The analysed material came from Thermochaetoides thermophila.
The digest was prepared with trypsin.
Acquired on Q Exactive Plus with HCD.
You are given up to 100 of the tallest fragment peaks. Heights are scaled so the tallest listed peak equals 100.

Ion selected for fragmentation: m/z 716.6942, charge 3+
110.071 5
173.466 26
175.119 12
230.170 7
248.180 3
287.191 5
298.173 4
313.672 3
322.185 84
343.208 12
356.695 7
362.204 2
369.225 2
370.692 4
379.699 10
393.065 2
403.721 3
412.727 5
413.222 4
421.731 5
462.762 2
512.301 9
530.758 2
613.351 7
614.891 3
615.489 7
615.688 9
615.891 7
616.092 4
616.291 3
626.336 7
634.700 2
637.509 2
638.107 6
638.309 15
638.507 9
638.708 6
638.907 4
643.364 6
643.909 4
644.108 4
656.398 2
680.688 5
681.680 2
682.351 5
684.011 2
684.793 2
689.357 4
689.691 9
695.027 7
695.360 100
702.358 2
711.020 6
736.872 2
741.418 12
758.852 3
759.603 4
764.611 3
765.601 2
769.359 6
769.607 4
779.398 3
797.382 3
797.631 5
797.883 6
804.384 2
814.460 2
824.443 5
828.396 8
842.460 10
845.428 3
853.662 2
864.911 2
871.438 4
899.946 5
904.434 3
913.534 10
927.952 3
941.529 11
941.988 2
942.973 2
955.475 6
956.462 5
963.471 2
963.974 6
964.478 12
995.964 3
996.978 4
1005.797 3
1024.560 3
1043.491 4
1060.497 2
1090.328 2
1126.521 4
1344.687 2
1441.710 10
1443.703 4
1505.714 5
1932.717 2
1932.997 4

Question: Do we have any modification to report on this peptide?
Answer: Yes. What should be reported: a TMT 6/10/11-plex tag on the N-terminus, oxidation on M8 and deamidation on N12.

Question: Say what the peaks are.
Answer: 175.119 -> y(1); 230.170 -> intact tag; 287.191 -> b(1); 313.672 -> y(6)-NH3^2+; 322.185 -> y(6)^2+; 343.208 -> y(3); 370.692 -> y(7)-H2O^2+; 379.699 -> y(7)^2+; 512.301 -> b(3); 530.758 -> y(10)^2+; 613.351 -> b(4); 626.336 -> y(6)-NH3; 643.364 -> y(6); 695.360 -> p-CH4SO^3+; 711.020 -> p-NH3^3+; 741.418 -> b(5); 814.460 -> a(6); 824.443 -> b(6)-H2O; 828.396 -> y(8)-NH3; 842.460 -> b(6); 845.428 -> y(8); 913.534 -> a(7); 941.529 -> b(7); 955.475 -> y(9)-H2O; 956.462 -> y(9)-NH3; 1024.560 -> b(8)-CH4SO; 1043.491 -> y(10)-NH3; 1060.497 -> y(10); 1441.710 -> b(12)-CH4SO; 1505.714 -> b(12)

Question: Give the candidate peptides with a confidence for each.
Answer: (+229.16)-GPQTQTVM(+15.99)SQSN(+0.98)GSRPAR
Reliability: 0.99

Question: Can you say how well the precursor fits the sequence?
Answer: The expected m/z is 716.6937, making the error +0.7 ppm.

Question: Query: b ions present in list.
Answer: b1, b3, b4, b5, b6, b7 and b12.

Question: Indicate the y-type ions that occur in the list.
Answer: y1, y3, y6, y7, y8 and y10.

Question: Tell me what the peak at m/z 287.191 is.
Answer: m/z 287.191 is b(1): the first residue (G), charge 1+.